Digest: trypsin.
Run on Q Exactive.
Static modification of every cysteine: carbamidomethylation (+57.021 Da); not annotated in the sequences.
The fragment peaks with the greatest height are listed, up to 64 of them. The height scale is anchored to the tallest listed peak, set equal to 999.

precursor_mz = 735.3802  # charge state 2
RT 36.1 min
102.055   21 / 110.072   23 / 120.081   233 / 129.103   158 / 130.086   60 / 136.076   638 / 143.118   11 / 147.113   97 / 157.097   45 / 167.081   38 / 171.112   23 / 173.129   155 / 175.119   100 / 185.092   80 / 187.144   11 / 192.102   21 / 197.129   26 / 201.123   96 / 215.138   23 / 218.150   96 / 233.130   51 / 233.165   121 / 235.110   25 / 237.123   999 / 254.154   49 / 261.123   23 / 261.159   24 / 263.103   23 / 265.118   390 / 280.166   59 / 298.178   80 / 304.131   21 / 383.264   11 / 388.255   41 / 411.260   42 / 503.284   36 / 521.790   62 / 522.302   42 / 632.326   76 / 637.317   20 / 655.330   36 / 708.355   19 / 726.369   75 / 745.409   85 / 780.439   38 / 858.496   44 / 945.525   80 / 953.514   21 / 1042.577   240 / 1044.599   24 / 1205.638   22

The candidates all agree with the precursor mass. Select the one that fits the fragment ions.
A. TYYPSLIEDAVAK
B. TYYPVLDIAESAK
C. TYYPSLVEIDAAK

Pick A, TYYPSLIEDAVAK. The b and y ion matches total 12 for A, 7 for B and 9 for C.

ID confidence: 99%
Peak assignments: E immonium 102.055 | y1-18 129.103 | y1-17 130.086 | Y immonium 136.076 | int AV-28 143.118 | y1 147.113 | int PS-28 157.097 | int PS-18 167.081 | int AV 171.112 | int PS 185.092 | y2-17 201.123 | y2 218.150 | int YP-28 233.130 | a2 237.123 | int YP 261.123 | b2 265.118 | int PSL-18 280.166 | int PSL 298.178 | y4 388.255 | int PSLI 411.260 | y5 503.284 | y10(2+) 521.790 | y6 632.326 | int PSLIED 655.330 | p-18(2+) 726.369 | y7 745.409 | y8 858.496 | y9 945.525 | y10 1042.577 | y11 1205.638